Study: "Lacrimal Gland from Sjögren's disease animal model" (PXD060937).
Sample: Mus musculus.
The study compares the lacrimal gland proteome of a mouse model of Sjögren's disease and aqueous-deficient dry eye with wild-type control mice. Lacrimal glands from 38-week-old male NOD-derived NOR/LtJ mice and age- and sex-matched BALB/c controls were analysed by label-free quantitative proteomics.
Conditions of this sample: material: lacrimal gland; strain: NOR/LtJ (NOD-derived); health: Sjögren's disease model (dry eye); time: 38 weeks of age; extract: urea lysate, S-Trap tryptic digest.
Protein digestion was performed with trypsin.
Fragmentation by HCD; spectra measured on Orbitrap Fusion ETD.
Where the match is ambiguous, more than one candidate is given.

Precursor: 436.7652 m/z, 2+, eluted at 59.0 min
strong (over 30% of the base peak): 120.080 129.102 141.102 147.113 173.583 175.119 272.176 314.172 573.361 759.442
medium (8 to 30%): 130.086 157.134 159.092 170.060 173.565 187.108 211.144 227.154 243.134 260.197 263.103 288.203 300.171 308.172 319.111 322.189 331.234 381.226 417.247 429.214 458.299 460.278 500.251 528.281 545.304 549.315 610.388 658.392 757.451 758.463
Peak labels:
* 147.113 = y1
* 260.197 = y2
* 331.234 = y3
* 460.278 = y4
* 573.361 = y5
* 759.442 = y6
* 300.171 = b2
* 129.102 = y1-H2O
* 130.086 = y1-NH3
* 272.176 = a2
* 314.172 = int. LEA
* 429.214 = int. WLE
* 500.251 = int. WLEA
* 159.092 = imm(W)
Match: IWLEALK (firm)
Modifications: none; Molecular formula: C43H69N9O10; Calculated monoisotopic mass: 871.5167 Da; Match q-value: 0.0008; Precursor neutral mass: 871.516 Da; Residues the ladder does not order: none
Likely also present: LGLHQVLQELR, charge 3, m/z 435.93; its peaks: y1 175.119, y2 288.203, y3 417.247, y4 545.304, b5 549.315, y5 658.392